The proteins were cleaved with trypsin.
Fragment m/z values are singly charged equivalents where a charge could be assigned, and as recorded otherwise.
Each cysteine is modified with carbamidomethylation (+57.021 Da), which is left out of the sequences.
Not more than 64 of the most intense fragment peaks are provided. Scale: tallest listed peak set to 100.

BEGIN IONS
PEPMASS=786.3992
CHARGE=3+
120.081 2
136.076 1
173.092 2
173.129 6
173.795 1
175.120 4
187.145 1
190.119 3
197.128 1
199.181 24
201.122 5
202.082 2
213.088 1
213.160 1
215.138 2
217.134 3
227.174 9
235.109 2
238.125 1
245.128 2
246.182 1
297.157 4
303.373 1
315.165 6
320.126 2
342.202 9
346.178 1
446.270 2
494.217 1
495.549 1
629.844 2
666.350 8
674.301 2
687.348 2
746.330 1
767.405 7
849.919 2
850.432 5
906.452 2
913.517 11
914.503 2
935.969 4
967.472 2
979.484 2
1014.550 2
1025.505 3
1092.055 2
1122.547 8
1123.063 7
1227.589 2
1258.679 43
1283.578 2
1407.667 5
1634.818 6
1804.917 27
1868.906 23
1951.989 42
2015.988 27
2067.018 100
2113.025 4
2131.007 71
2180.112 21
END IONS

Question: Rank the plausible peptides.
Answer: ILDFGLARPTETEM(ox)TGYVATR [0.99]

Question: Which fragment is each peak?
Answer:
ion	m/z
y1+	175.120
y4+	446.270
y6+	666.350
y7+	767.405
y15++	849.919
y16++	906.452
y17+	1868.906
y18+	2015.988
y19+	2131.007
y20++	1122.547
b2+	227.174
b3+	342.202
b20++	1092.055
y9-CH4SO+	979.484
y13-CH4SO+	1407.667
y15-CH4SO+	1634.818
y17-CH4SO+	1804.917
y18-CH4SO+	1951.989
y19-CH4SO+	2067.018
y19-H2O+	2113.025
y20-CH4SO+	2180.112
a2+	199.181
int. DFG	320.126
imm(F)	120.081
imm(Y)	136.076